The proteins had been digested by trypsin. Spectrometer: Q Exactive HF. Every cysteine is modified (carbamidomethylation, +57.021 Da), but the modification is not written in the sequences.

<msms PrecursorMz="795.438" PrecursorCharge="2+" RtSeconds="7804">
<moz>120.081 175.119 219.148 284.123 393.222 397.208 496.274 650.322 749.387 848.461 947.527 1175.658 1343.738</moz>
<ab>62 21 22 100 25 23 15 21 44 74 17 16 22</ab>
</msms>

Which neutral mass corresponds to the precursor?
1588.861 Da = 2 × (m/z − 1.00728).

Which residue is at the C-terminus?
The residue is arginine (R).

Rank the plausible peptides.
FVPADLVVVAADAFR
Reliability: almost certain
Lower-ranked matches: none

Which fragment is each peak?
175.119 y1 | 393.222 y3 | 650.322 y6 | 749.387 y7 | 848.461 y8 | 947.527 y9 | 1175.658 y11 | 1343.738 y13 | 219.148 a2 | 284.123 int. PAD | 397.208 int. PADL | 496.274 int. PADLV | 120.081 F immonium

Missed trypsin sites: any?
No site was missed.